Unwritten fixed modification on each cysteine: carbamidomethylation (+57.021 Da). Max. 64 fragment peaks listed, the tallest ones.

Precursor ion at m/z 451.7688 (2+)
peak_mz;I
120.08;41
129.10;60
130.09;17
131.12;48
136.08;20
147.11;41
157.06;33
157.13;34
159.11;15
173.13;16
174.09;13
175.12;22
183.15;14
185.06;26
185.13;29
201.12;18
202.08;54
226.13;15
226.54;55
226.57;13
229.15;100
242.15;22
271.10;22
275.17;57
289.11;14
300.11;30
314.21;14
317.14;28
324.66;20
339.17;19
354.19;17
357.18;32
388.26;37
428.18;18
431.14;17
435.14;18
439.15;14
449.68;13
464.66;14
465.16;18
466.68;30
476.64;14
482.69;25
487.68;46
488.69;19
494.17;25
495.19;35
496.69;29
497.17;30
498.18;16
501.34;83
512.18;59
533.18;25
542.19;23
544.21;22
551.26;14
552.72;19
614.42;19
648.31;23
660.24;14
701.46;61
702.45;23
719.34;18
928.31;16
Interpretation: SNSILLGAK (99%)
Chemical formula: C39H71N11O13; Precursor error: -0.3 ppm; Bonds covered: 6 of 8; Protein: NADH-quinone oxidoreductase subunit NuoF (CBS1_03025, A0ABX5QR58); Residues: 12-20; Stretches of unproven order: S1-N2, G7-A8
Fragment assignments:
m/z 147.11: y1
m/z 275.17: y3
m/z 388.26: y4
m/z 501.34: y5
m/z 614.42: y6
m/z 701.46: y7
m/z 202.08: b2
m/z 289.11: b3
m/z 129.10: y1-H2O
m/z 130.09: y1-NH3
m/z 201.12: y2-NH3
m/z 185.06: b2-NH3
m/z 271.10: b3-H2O
m/z 174.09: a2
m/z 242.15: int LGA
m/z 314.21: int SIL

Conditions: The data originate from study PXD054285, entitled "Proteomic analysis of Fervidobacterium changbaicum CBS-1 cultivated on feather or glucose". Taxonomy: Fervidobacterium changbaicum. Conditions of this sample: strain: CBS-1; genome: CP026721. Proteins were proteolysed with trypsin. The instrument used was Orbitrap Exploris 480.